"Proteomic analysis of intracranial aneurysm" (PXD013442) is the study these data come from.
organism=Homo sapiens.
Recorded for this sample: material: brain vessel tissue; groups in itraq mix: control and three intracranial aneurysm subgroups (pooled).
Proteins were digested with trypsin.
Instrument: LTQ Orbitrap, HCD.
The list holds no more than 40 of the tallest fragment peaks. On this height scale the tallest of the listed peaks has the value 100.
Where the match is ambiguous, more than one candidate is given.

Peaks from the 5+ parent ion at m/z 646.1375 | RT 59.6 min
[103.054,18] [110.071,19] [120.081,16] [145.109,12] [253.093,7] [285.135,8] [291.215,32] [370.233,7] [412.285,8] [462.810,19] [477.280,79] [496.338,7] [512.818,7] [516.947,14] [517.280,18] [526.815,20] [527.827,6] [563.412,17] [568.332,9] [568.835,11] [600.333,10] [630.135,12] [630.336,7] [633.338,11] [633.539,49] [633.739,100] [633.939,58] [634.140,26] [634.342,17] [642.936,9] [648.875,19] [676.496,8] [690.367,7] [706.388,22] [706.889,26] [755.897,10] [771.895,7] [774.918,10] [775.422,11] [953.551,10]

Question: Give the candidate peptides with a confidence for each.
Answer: (itraq4)-LVRPEVDVM(ox)C(cam)TAFHDNEETFLK(itraq4)K(itraq4), 99%

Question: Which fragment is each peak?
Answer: y1 291.215, y2 563.412, y3 676.496, y4^2+ 412.285, y5^2+ 462.810, y8^2+ 648.875, y9^2+ 706.388, y10^2+ 774.918, y10^3+ 516.947, b5^2+ 370.233, b7 953.551, b7^2+ 477.280, b8^2+ 526.815, b9^2+ 600.333, b3-NH3 496.338, precursor-CH4SO^5+ 633.338, int HD 253.093, int FH 285.135, imm H 110.071, imm F 120.081, cleaved tag 145.109, y10^3+ 13C 517.280, y9^2+ 13C 706.889, y10^2+ 13C 775.422